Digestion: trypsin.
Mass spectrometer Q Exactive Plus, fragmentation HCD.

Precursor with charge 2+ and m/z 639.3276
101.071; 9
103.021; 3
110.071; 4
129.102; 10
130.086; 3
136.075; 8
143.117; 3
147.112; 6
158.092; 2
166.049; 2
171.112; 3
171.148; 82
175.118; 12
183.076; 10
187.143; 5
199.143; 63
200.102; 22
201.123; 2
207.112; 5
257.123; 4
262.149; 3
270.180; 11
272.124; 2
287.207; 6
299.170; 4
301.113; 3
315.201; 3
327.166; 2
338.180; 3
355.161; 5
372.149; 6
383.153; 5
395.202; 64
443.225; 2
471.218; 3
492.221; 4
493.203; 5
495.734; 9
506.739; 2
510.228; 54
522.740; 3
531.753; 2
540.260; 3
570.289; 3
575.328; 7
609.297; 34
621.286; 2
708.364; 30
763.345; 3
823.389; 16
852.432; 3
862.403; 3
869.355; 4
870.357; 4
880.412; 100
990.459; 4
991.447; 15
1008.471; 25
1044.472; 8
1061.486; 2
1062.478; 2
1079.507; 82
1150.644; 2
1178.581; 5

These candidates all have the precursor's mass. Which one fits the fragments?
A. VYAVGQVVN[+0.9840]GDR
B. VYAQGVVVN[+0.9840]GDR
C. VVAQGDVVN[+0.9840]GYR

The answer is C. In terms of matched b and y ions, the counts are 2 for A, 2 for B and 15 for C.

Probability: 99%
Ions assigned:
y8 880.412
y10 1079.507
a2 171.148
y3 395.202
b2 199.143
y4 510.228
y5 609.297
y6 708.364
y9 1008.471
int(AQ) 200.102
y7 823.389
y9-NH3 991.447
y1 175.118
b3 270.180
y9-H2O^2 495.734
immonium Q 101.071
immonium Y 136.075
int(AQGD) 372.149
y4-NH3 493.203
y11 1178.581
y9-H2O 990.459
int(VAQ) 299.170
y4-H2O 492.221
int(AQG) 257.123
y8-H2O 862.403
b6 570.289
int(VA-CO) 143.117
y2 338.180
y10^2 540.260
int(QGD) 301.113
int(VA) 171.112
y10-NH3 1062.478
int(GDV) 272.124
y1-NH3 158.092